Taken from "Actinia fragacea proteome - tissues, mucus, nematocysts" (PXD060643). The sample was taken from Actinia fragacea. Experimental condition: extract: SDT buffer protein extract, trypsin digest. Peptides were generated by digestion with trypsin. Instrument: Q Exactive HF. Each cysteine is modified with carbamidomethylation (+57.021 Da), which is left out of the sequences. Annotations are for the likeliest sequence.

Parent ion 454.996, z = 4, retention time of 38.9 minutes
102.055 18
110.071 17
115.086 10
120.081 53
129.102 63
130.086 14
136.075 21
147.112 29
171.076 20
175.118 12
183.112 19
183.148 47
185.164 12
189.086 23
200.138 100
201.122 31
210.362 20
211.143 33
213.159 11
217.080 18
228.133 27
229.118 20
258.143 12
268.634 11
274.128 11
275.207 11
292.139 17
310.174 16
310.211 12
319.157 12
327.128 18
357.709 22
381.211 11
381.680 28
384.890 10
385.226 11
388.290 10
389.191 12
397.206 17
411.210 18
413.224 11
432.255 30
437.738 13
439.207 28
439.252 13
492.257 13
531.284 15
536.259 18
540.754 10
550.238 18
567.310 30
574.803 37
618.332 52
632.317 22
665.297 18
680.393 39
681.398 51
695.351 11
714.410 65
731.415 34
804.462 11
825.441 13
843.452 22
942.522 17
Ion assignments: 147.112 is y(1)+, 275.207 is y(2)+, 388.290 is y(3)+, 714.410 is y(6)+, 357.709 is y(6)++, 843.452 is y(7)+, 942.522 is y(8)+, 384.890 is y(10)+++, 292.139 is b(3)+, 439.207 is b(4)+, 536.259 is b(5)+, 268.634 is b(5)++, 665.297 is b(6)+, 381.680 is b(7)++, 129.102 is y(1)-H2O+, 130.086 is y(1)-NH3+, 825.441 is y(7)-H2O+, 413.224 is y(7)-H2O++, 274.128 is b(3)-H2O+, 411.210 is a(4)+, 310.211 is int PLV, 327.128 is int PND, 439.252 is int EPLV, 102.055 is E immonium, 110.071 is H immonium, 120.081 is F immonium, 385.226 is y(10)+++ M+1
Leading candidate: GPHFPEPLVEPNDLKK (confidence 0.99)
Modified residues: none | Cleavages seen: 11 of 15 | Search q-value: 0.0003 | Order not shown by the fragments: G1-H3, P11-D13